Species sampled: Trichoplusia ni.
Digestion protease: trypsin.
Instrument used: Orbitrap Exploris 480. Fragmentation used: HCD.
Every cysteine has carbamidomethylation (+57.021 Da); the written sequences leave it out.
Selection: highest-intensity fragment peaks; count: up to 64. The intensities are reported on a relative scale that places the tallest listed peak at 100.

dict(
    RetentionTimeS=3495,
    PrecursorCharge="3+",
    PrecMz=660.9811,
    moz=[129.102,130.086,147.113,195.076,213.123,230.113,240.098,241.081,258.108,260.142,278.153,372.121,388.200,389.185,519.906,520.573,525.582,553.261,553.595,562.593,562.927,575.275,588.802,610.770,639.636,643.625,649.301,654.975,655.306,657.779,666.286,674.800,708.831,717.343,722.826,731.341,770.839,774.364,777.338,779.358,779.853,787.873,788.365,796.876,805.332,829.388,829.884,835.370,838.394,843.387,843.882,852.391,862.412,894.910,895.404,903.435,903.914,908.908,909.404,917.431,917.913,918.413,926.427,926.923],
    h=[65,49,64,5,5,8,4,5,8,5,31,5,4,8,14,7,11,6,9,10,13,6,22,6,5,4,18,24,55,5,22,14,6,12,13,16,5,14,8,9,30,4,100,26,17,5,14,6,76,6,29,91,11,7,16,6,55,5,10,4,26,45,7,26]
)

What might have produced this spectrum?
QEMMREMRQQLNQMK (prob. 99%)

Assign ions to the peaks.
m/z 788.365: b12(2+)
m/z 852.391: b13(2+)
m/z 129.102: y1-18
m/z 147.113: y1
m/z 655.306: precursor-17(3+)
m/z 130.086: y1-17
m/z 918.413: y14-17(2+)
m/z 278.153: y2
m/z 779.853: b12-17(2+)
m/z 843.882: b13-17(2+)
m/z 917.913: b14(2+)
m/z 654.975: precursor-18(3+)
m/z 588.802: y9(2+)
m/z 666.286: b10-17(2+)
m/z 805.332: b6
m/z 731.341: b11(2+)
m/z 674.800: b10(2+)
m/z 722.826: b11-17(2+)
m/z 862.412: y13(2+)
m/z 909.404: b14-17(2+)
m/z 779.358: b12-18(2+)
m/z 258.108: b2
m/z 230.113: a2
m/z 389.185: y3-17
m/z 777.338: a6
m/z 843.387: b13-18(2+)
m/z 610.770: b9(2+)
m/z 575.275: y13(3+)
m/z 241.081: b2-17
m/z 260.142: y2-18
m/z 372.121: b3-17
m/z 908.908: b14-18(2+)
m/z 240.098: b2-18
m/z 388.200: y3-18